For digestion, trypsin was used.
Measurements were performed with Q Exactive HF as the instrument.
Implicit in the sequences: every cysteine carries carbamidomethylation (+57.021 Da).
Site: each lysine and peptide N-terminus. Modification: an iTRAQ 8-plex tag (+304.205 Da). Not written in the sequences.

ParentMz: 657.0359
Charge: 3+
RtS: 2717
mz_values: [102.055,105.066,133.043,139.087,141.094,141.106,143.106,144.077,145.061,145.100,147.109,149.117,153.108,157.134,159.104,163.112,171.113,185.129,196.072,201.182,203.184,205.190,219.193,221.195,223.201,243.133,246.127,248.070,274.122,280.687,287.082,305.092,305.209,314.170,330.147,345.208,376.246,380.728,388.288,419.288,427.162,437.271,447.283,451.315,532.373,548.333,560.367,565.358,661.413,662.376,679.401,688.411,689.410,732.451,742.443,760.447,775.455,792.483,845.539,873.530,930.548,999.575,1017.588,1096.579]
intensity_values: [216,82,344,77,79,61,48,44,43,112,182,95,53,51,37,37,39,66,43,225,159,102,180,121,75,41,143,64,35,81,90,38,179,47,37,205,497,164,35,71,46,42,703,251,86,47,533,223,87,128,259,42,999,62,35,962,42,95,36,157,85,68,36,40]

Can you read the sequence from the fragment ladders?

The precursor is at m/z 657.0359, its charge is 3+, and its neutral mass is 1968.086 Da.

y fragments, read from the C-terminus, starting with one water and one proton (19.018):
y1 451.315: +432.297 = K(+304.21)
y2 565.358: +114.043 = N
y3 679.401: +114.043 = N
y4 792.483: +113.082 = L/I
y(n) 1096.579: +304.096 = unidentified residues
Intact peptide (MH+) less the final y ion: 872.51 = unidentified residues

The b series goes from the N-terminus, and its starting value is a proton (1.007):
b1 376.246: +375.239 = A with the terminal +304.21
b2 447.283: +71.037 = A
b3 560.367: +113.084 = L/I
b4 689.410: +129.043 = E
b5 760.447: +71.037 = A
b6 873.530: +113.083 = L/I
b7 930.548: +57.018 = G
b8 1017.588: +87.040 = S

Joining the ladders at b 1017.588 and y 792.483: 160.03 = C(+57.02)

For the matched peptide, AALEALGSCLNNK, the calculated mass is 1968.092 Da. The masses do not tell L from I, so that choice is not read from the ladders.

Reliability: firm
Fragment annotation:
ion	m/z
immonium E	102.055
immonium C(cam)	133.043
internal GS	145.061
internal AL-CO	157.134
internal LG	171.113
internal AL	185.129
internal LE	243.133
internal CL-CO	246.127
internal SC	248.070
internal CL	274.122
internal GSC-H2O	287.082
internal GSC	305.092
cleaved tag	305.209
internal ALE	314.170
b1	376.246
a2	419.288
b2	447.283
y1	451.315
a3	532.373
y2-NH3	548.333
b3	560.367
y2	565.358
a4	661.413
y3-NH3	662.376
y3	679.401
b4	689.410
a5	732.451
b5-H2O	742.443
b5	760.447
y4-NH3	775.455
y4	792.483
a6	845.539
b6	873.530
b7	930.548
b8-H2O	999.575
b8	1017.588
y7	1096.579